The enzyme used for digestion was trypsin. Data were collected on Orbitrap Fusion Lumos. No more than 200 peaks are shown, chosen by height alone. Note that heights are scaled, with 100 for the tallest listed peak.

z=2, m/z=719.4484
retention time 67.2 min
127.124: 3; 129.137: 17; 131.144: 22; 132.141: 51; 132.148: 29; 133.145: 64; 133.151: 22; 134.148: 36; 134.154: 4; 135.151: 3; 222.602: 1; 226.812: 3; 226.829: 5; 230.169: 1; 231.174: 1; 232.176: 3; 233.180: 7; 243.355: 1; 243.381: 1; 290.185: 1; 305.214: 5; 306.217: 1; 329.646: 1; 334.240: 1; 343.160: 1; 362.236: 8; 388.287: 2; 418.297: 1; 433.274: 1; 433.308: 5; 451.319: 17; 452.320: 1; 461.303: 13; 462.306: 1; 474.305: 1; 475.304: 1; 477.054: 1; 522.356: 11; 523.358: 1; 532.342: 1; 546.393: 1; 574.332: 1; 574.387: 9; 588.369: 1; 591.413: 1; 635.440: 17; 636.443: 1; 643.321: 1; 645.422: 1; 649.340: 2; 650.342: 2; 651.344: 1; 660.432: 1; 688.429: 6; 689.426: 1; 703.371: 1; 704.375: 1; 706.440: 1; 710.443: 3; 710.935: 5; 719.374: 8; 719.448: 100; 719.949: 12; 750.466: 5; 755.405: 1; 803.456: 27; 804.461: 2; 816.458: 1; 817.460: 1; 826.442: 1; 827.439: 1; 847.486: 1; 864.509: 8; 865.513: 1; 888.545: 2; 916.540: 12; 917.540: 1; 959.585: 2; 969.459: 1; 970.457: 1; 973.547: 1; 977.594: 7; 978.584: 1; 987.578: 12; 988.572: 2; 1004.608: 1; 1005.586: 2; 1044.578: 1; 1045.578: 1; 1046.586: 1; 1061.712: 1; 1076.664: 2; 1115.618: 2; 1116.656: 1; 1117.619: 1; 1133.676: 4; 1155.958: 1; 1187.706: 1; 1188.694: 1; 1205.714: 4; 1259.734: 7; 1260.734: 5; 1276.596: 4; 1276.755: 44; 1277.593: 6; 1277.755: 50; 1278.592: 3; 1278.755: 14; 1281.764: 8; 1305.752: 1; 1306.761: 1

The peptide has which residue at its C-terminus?
Lysine (K)

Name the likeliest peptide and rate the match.
(+304.21)-GVLNDLAK(+304.21)
Assignment confidence: firm, 98%

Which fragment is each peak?
127.124 = tag reporter, 129.137 = tag reporter, 131.144 = tag reporter, 132.141 = tag reporter, 132.148 = tag reporter, 133.145 = tag reporter, 133.151 = tag reporter, 134.148 = tag reporter, 134.154 = tag reporter, 135.151 = tag reporter, 305.214 = cleaved tag, 306.217 = cleaved tag isotope, 334.240 = a1, 343.160 = int. LND, 362.236 = b1, 433.308 = a2, 451.319 = y1, 452.320 = y1 isotope, 461.303 = b2, 462.306 = b2 isotope, 522.356 = y2, 523.358 = y2 isotope, 546.393 = a3, 574.387 = b3, 635.440 = y3, 636.443 = y3 isotope, 660.432 = a4, 688.429 = b4, 689.426 = b4 isotope, 710.443 = prec-H2O++, 710.935 = prec-NH3++, 719.448 = prec++, 719.949 = prec++ isotope, 750.466 = y4, 803.456 = b5, 804.461 = b5 isotope, 847.486 = y5-NH3, 864.509 = y5, 865.513 = y5 isotope, 888.545 = a6, 916.540 = b6, 917.540 = b6 isotope, 959.585 = y6-H2O, 977.594 = y6, 987.578 = b7, 1076.664 = y7

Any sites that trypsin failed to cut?
No missed sites.

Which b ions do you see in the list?
b1, b2, b3, b4, b5, b6 and b7.

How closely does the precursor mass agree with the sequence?
From the calculated m/z, 719.4497, an error of -1.8 ppm follows.